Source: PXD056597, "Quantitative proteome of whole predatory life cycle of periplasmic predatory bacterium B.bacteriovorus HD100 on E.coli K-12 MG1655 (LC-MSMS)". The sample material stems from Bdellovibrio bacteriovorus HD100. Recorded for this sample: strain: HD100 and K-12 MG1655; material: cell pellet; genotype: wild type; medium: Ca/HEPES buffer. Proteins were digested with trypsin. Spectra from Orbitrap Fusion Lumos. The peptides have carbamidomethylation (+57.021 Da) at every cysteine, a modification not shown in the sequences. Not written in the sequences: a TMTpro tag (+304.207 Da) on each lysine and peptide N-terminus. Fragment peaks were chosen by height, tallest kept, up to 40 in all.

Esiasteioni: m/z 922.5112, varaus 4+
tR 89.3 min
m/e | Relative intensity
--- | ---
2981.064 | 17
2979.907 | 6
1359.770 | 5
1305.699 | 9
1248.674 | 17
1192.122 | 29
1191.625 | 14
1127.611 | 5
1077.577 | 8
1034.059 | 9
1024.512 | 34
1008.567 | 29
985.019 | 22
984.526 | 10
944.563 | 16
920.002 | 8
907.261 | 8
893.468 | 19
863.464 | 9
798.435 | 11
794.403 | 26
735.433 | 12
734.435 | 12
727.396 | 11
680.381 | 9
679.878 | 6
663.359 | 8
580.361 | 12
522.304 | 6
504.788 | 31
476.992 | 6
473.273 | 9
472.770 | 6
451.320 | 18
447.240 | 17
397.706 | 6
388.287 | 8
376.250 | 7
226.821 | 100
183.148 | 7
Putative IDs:
1) AGTEMVMPGDKIEVSVELIAPIAM(+15.99)EK - 99%
Calculated monoisotopic mass: 3686.0166 Da; Precursor mass error: -0.2 ppm; Share of listed intensity explained: 51%; Backbone bonds with an ion: 16 of 25; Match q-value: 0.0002; Protein's organism: Bdellovibrio bacteriovorus; Order not shown by the fragments: G2-E4, P8-K11, V16-E17, L18-A20, P21-I22
Annotation: b1 at 376.250; y1 at 451.320; y6++ at 504.788; y2 at 580.361; b4 at 663.359; y3 at 727.396; y4-CH4SO at 734.435; b5 at 794.403; y4 at 798.435; b11++ at 863.464; b6 at 893.468; b12++ at 920.002; b13++ at 984.526; y6 at 1008.567; b7 at 1024.512; b14++ at 1034.059; b15++ at 1077.577; b17++ at 1191.625; b17++ iso1 at 1192.122